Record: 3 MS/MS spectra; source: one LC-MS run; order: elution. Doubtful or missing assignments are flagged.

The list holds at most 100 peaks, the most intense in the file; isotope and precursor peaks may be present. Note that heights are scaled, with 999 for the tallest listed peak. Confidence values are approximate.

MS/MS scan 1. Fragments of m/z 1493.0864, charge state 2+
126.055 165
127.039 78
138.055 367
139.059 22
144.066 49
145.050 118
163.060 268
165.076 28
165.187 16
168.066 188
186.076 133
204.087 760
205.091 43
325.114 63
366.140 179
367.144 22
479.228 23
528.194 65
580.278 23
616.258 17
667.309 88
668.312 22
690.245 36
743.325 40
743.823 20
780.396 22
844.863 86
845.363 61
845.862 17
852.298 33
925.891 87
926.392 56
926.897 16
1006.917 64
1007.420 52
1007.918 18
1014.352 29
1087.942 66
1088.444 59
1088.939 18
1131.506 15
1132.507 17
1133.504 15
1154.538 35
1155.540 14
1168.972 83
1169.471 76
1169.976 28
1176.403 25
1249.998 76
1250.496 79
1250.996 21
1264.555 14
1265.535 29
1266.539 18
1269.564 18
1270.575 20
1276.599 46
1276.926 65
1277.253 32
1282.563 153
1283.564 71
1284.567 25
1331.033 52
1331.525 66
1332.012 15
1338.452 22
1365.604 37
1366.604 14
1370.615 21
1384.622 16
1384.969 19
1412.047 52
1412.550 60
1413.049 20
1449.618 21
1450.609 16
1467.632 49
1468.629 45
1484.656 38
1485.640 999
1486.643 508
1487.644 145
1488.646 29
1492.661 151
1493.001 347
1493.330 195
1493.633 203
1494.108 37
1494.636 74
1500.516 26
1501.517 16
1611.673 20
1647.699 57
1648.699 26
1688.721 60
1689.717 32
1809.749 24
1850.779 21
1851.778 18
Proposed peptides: unassigned

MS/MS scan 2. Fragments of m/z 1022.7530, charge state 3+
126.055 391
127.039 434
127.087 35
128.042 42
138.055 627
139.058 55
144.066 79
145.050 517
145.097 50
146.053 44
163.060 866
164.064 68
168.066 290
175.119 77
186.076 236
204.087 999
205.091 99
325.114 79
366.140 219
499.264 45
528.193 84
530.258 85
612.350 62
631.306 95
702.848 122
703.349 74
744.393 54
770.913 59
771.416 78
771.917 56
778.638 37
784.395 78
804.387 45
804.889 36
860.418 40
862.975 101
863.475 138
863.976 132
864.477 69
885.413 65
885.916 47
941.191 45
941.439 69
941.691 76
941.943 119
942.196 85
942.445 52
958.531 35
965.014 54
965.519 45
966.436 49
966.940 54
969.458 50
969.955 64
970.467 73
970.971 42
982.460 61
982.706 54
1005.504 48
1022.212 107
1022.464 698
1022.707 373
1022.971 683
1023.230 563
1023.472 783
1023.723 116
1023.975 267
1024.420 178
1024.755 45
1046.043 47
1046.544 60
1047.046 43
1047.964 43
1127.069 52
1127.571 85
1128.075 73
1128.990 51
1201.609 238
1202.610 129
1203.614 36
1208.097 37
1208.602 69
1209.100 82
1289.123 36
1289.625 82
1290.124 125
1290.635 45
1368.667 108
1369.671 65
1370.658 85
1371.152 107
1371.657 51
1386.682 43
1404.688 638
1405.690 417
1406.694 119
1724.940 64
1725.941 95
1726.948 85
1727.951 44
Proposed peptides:
* N[Glycan:HexNAc2Hex9]ETLLTPEER 90%
Modifications: an N-glycan of composition HexNAc2Hex9 on N1
Backbone bonds with an ion: 5 of 9
From protein: BOS complex subunit NCLN (A0A8R1WPS8)
Protein positions: 111-120
Assignments: 204.09 is oxonium HexNAc; 1404.69 is Y1; 138.06 is oxonium HexNAc fragment; 1405.69 is Y1 isotope; 168.07 is oxonium HexNAc-2H2O; 1201.61 is Y0; 186.08 is oxonium HexNAc-H2O; 366.14 is oxonium HexHexNAc; 1202.61 is Y0 isotope; 702.85 is Y1 2+; 1406.69 is Y1 2nd isotope; 205.09 is oxonium HexNAc isotope; 631.31 is y5; 530.26 is y4; 528.19 is oxonium Hex2HexNAc; 144.07 is oxonium HexNAc fragment; 175.12 is y1; 703.35 is Y1 2+ isotope; 885.41 is Y3 2+; 139.06 is oxonium HexNAc fragment isotope; 966.94 is Y4 2+ isotope; 744.39 is y6; 966.44 is Y4 2+; 885.92 is Y3 2+ isotope; 804.39 is Y2 2+; 804.89 is Y2 2+ isotope; 1203.61 is Y0 2nd isotope; 958.53 is y8

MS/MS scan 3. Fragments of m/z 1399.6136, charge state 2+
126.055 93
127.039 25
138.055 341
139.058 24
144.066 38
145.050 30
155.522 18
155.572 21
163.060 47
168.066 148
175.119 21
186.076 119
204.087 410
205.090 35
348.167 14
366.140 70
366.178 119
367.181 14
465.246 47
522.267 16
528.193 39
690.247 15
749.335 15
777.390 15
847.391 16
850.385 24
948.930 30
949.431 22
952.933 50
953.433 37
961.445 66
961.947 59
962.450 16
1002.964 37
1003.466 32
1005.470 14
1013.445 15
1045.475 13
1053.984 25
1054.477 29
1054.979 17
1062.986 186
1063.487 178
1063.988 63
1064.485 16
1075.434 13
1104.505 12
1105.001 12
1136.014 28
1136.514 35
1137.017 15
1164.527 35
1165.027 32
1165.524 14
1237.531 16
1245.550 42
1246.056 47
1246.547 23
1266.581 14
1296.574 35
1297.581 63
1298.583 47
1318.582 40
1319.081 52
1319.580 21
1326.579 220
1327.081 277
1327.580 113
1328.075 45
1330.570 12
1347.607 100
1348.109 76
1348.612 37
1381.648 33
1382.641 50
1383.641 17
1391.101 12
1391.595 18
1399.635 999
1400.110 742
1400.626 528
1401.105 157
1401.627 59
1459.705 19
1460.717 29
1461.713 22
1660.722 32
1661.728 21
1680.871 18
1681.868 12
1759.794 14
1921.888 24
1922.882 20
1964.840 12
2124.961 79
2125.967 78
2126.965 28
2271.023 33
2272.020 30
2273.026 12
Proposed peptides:
* DLHVGSSVN[Glycan:HexNAc2Hex2Fuc1]YTC[Carbamidomethyl]QAQSR 90%
Modifications: an N-glycan of composition HexNAc2Hex2Fuc1 on N9 and carbamidomethylation on C12
Backbone bonds with an ion: 9 of 16
Assignments: 204.09 is oxonium HexNAc; 138.06 is oxonium HexNAc fragment; 1327.08 is Y4 2+ isotope; 1326.58 is Y4 2+; 1062.99 is Y1 2+; 1063.49 is Y1 2+ isotope; 168.07 is oxonium HexNAc-2H2O; 366.18 is b3; 186.08 is oxonium HexNAc-H2O; 1327.58 is Y4 2+ 2nd isotope; 2124.96 is Y1; 2125.97 is Y1 isotope; 366.14 is oxonium HexHexNAc; 961.45 is Y0 2+; 1063.99 is Y1 2+ 2nd isotope; 961.95 is Y0 2+ isotope; 1246.06 is Y3 2+ isotope; 465.25 is b4; 1328.08 is Y4 2+ 3rd isotope; 1245.55 is Y3 2+; 528.19 is oxonium Hex2HexNAc; 144.07 is oxonium HexNAc fragment; 205.09 is oxonium HexNAc isotope; 1164.53 is Y2 2+; 1296.57 is y11-NH3; 1136.51 is Y1+Fuc 2+ isotope; 2271.02 is Y1+Fuc; 1165.03 is Y2 2+ isotope; 1660.72 is b15; 2272.02 is Y1+Fuc isotope; 1136.01 is Y1+Fuc 2+; 2126.97 is Y1 2nd isotope; 850.39 is y7; 139.06 is oxonium HexNAc fragment isotope; 1921.89 is Y0; 1246.55 is Y3 2+ 2nd isotope; 1661.73 is b15 isotope; 175.12 is y1; 1922.88 is Y0 isotope; 962.45 is Y0 2+ 2nd isotope; 1064.49 is Y1 2+ 3rd isotope; 522.27 is b5; 847.39 is y15 2+; 1137.02 is Y1+Fuc 2+ 2nd isotope; 777.39 is b8-H2O; 749.34 is y6; 1013.45 is y8; 367.18 is b3 isotope; 348.17 is b3-H2O; 1165.52 is Y2 2+ 2nd isotope; 2273.03 is Y1+Fuc 2nd isotope

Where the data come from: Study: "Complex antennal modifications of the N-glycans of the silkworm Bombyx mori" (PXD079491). The sample was prepared from Bombyx mori. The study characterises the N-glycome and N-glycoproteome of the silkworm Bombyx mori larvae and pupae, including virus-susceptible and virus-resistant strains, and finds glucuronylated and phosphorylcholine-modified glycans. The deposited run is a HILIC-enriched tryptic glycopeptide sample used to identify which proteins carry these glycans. Conditions of this sample: extract: HILIC glycopeptide enrichment, trypsin in-solution digest. Proteins were digested with trypsin. MS2 spectra: HCD, acquired on Q Exactive HF.